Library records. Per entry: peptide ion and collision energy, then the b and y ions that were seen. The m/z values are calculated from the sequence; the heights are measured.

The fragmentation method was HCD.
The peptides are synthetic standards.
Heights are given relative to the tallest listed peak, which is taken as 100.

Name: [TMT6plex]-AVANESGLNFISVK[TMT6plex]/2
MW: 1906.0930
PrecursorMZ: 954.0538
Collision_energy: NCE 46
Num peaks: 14
301.207 100 b1
376.276 30 y1
400.276 52 b2
471.313 27 b3
475.344 8 y2
562.376 13 y3
585.356 20 b4
675.460 3 y4
714.398 12 b5
801.430 7 b6
822.529 1 y5
858.452 14 b7
971.536 4 b8
1085.579 5 b9

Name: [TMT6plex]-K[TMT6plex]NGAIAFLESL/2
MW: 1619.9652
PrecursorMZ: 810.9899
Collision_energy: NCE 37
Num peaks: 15
132.102 6 y1
219.134 9 y2
471.810 49 b5^2
507.329 100 b6^2
580.863 46 b7^2
587.428 3 b1
637.405 10 b8^2
701.471 1 b2
701.927 7 b9^2
745.443 1 b10^2
758.492 2 b3
829.530 6 b4
942.614 5 b5
1013.651 7 b6
1160.719 3 b7

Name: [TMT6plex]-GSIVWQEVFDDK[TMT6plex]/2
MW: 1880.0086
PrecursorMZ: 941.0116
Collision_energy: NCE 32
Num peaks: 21
287.192 9 b1
374.224 27 b2
376.276 100 y1
487.308 59 b3
491.303 68 y2
586.376 82 b4
606.330 18 y3
753.398 32 y4
754.403 5 y10^2
772.456 27 b5
852.466 23 y5
900.514 23 b6
981.509 18 y6
1029.557 27 b7
1109.568 18 y7
1128.625 18 b8
1275.693 5 b9
1295.647 32 y8
1390.720 18 b10
1394.715 14 y9
1505.747 18 b11

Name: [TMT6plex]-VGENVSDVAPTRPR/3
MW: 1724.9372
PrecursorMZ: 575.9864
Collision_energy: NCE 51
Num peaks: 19
175.119 26 y1
265.164 1 y4^2
272.172 34 y2
313.690 18 y5^2
329.239 43 b1
349.209 9 y6^2
386.260 46 b2
398.743 3 y7^2
428.273 2 y3
515.303 89 b3
529.320 3 y4
549.307 3 y10^2
626.373 12 y5
629.346 100 b4
697.410 5 y6
728.414 7 b5
796.479 2 y7
815.446 3 b6
930.473 13 b7

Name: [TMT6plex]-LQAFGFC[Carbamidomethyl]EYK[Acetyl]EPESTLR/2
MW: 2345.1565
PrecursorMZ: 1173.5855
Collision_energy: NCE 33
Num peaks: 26
175.119 36 y1
288.203 8 y2
343.254 93 b1
389.251 8 y3
471.313 100 b2
476.283 45 y4
542.350 72 b3
605.325 3 y5
689.418 45 b4
702.378 99 y6
746.440 23 b5
831.421 17 y7
893.508 18 b6
1001.526 11 y8
1053.539 7 b7
1164.589 23 y9
1182.582 15 b8
1293.632 5 y10
1345.645 8 b9
1453.663 8 y11
1515.750 7 b10
1600.731 4 y12
1644.793 11 b11
1657.753 11 y13
1804.821 3 y14
1875.858 3 y15